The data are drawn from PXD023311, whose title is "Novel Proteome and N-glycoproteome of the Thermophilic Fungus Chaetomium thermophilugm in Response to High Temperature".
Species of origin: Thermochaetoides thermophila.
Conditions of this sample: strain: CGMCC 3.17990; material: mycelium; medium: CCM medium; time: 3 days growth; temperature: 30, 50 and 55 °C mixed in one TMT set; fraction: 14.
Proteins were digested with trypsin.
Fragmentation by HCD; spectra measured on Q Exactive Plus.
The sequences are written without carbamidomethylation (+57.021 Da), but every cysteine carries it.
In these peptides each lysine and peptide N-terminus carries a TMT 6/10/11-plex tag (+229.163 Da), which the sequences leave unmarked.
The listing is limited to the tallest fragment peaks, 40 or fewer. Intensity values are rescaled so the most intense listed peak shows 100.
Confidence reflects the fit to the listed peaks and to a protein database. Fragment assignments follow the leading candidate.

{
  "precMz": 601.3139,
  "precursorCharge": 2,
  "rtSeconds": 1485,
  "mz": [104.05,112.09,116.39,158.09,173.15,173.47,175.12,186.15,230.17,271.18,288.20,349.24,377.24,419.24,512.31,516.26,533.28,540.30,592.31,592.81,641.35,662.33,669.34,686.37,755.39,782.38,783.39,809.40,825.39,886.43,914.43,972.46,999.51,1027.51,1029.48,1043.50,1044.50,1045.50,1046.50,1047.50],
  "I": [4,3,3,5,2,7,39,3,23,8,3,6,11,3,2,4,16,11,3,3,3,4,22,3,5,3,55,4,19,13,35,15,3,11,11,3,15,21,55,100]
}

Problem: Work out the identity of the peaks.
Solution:
104.05  imm. M
112.09  imm. R-NH3
158.09  y1-NH3+
175.12  y1+
230.17  tag ion
271.18  y2-NH3+
288.20  y2+
349.24  a1+
377.24  b1+
419.24  y3+
512.31  a2+
516.26  y4-NH3+
533.28  y4+
540.30  b2+
592.31  prec-H2O++
592.81  prec-NH3++
641.35  a3+
662.33  y5+
669.34  b3+
755.39  a4+
783.39  b4+
825.39  y6+
886.43  a5+
914.43  b5+
999.51  a6+
1027.51  b6+

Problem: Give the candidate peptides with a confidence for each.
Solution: FYENMLR (0.99)

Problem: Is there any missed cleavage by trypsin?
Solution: No.

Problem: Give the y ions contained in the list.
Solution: y1, y2, y3, y4, y5 and y6.

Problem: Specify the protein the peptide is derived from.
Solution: nitric oxide dioxygenase (CTHT_0019520, G0S336, Chaetomium thermophilum), residues 31 to 37.